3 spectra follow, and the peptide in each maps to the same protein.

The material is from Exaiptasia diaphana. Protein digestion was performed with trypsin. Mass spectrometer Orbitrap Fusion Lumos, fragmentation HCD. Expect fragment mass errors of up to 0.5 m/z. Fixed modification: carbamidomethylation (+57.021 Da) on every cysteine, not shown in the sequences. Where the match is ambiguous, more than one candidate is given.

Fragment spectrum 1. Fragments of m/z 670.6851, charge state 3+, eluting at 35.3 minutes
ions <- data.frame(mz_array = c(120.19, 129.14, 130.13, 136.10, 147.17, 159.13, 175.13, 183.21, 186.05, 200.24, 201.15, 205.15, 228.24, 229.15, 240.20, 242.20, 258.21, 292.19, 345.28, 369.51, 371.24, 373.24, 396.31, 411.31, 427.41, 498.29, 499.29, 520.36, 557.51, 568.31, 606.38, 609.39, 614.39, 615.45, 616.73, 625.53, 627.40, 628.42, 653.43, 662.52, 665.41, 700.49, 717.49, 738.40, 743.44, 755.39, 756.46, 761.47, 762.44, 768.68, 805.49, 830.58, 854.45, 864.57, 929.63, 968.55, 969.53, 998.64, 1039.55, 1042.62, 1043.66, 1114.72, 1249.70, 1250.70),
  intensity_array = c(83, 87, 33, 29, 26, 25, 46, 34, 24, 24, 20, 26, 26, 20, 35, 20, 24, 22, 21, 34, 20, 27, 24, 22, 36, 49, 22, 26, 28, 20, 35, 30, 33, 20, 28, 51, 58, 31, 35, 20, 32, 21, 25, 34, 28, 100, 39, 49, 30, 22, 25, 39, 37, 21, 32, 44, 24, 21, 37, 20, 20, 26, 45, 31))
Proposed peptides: {"FGSVEKIPLANVQEAHDR": 0.99}
Ion assignments:
175.13 → y1
427.41 → y3
498.29 → y4
627.40 → y5
755.39 → y6
854.45 → y7
968.55 → y8
1039.55 → y9
1249.70 → y11
625.53 → y11^2
205.15 → b2
292.19 → b3
761.47 → b7
1042.62 → b10
373.24 → b4-H2O
743.44 → b7-H2O
520.36 → b5 or y9^2
120.19 → imm F
499.29 → y4+i
756.46 → y6+i
762.44 → b7+i
969.53 → y8+i
1250.70 → y11+i

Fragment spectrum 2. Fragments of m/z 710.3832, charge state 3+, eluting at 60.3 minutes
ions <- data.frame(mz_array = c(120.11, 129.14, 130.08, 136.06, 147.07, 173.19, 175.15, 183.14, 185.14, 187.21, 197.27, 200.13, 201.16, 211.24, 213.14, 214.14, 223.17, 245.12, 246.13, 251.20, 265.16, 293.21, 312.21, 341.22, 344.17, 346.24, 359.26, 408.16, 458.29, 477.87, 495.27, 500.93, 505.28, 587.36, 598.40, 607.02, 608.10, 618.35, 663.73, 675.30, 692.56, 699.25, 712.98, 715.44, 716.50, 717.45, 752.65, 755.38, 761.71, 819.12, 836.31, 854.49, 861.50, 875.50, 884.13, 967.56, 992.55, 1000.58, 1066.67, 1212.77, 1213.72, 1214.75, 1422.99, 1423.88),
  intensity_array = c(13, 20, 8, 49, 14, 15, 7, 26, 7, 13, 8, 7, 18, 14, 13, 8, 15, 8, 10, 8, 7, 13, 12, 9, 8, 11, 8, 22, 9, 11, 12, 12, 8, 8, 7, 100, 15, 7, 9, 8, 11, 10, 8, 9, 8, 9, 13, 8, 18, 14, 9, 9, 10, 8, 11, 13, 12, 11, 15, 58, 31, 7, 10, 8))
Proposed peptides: {"LSYEDVPIPDVGKEEVLVK": 0.99}
Ion assignments:
147.07 → y1
246.13 → y2
359.26 → y3
458.29 → y4
587.36 → y5
1000.58 → y9
500.93 → y9^2
1212.77 → y11
607.02 → y11^2
663.73 → y12^2
1422.99 → y13
761.71 → y14^2
819.12 → y15^2
201.16 → b2
836.31 → b15^2
129.14 → y1-H2O
341.22 → y3-H2O
752.65 → y14-H2O^2
183.14 → b2-H2O
346.24 → b3-H2O
173.19 → a2
136.06 → imm Y
1213.72 → y11+i
1423.88 → y13+i

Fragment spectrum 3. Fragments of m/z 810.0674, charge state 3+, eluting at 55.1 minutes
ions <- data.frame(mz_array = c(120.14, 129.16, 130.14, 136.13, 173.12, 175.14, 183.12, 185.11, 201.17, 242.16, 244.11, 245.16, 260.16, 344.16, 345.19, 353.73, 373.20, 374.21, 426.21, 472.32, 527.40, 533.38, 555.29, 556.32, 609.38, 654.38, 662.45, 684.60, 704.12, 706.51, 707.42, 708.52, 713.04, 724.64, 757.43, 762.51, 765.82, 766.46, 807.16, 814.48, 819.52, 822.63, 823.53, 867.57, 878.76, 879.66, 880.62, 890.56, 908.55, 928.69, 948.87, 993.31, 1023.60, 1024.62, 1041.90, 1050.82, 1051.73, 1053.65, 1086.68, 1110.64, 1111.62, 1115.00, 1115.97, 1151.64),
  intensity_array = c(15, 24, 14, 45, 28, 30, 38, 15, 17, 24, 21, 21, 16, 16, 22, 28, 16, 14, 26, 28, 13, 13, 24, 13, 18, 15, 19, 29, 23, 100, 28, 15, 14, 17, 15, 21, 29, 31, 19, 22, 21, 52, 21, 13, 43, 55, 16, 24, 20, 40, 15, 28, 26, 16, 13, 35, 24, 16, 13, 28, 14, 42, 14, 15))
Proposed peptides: {"EAGADEVILYSEKDFVEETKR": 0.99}
Ion assignments:
175.14 → y1
533.38 → y4
908.55 → y7
1023.60 → y8
1151.64 → y9
684.60 → y11^2
765.82 → y12^2
822.63 → y13^2
878.76 → y14^2
928.69 → y15^2
993.31 → y16^2
1050.82 → y17^2
724.64 → y18^3
1115.00 → y19^2
201.17 → b2
948.87 → b17^2
890.56 → y7-H2O
183.12 → b2-H2O
426.21 → b5-H2O
555.29 → b6-H2O
173.12 → a2
662.45 → y5 or y16^3
120.14 → imm F
136.13 → imm Y
1024.62 → y8+i

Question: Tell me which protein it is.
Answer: Enoyl reductase (ER) domain-containing protein (A0A913XCW5).

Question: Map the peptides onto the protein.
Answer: LSYEDVPIPDVGKEEVLVK (44-62), EAGADEVILYSEKDFVEETKR (212-232), FGSVEKIPLANVQEAHDR (322-339).

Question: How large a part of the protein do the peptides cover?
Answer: The covered part amounts to 58 of 353 residues (16%).